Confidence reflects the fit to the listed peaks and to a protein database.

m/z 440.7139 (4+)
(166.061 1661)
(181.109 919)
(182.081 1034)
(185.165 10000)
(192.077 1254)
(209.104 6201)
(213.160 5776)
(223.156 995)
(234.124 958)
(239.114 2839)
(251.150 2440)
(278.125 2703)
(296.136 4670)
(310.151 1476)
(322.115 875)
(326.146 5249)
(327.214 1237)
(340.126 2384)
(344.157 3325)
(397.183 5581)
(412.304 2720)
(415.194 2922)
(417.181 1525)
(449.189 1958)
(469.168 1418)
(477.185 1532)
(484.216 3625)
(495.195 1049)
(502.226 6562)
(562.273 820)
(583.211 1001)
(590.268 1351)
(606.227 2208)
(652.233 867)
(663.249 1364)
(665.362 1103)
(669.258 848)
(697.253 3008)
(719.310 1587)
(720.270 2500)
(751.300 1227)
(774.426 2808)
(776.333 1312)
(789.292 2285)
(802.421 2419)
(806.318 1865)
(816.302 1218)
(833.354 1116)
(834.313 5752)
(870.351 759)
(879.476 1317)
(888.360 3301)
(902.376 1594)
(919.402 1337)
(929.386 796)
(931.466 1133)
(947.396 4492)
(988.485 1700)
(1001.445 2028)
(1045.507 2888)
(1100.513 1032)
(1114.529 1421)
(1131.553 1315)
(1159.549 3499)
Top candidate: LVIHSDHEGGNVSAHTS
Confidence: confident
Close rivals: n/a
Elemental formula: C73H114N24O27
Theoretical neutral mass: 1758.8285 Da
Error: -1.2 ppm
Matched intensity: 50%
Cleavages seen: 10 of 16
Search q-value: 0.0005
Taxon: Caenorhabditis elegans
Neutral mass: 1758.826 Da
Peak annotations: 185.17 is a2, 213.16 is b2, 278.13 is internal SAH-H2O, 296.14 is internal SAH, 310.15 is internal AHT, 322.12 is internal HSD-H2O, 326.15 is y3-H2O, 340.13 is internal HSD, 344.16 is y3, 397.18 is y4-H2O, 415.19 is y4, 469.17 is internal SDHE, 477.19 is internal HSDH, 484.22 is y5-H2O, 502.23 is y5, 665.36 is b6, 774.43 is a7, 802.42 is b7, 931.47 is b8, 988.49 is b9, 1045.51 is b10, 1131.55 is a11, 1159.55 is b11

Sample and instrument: The analysed material came from Caenorhabditis elegans. Sample conditions: strain: syp-4::ha(ie29); gfp::cosa-1(meIs8); genotype: HA-tagged SYP-4, GFP-tagged COSA-1; material: meiotic nuclei from germline; time: young adult (48 hours after L1); medium: peptone-enriched nematode growth medium with E. coli OP50; treatment: bait: anti-HA antibody (SYP-4::HA); extract: anti-HA immunoprecipitation, in-gel digestion. Protease for the digest: chymotrypsin.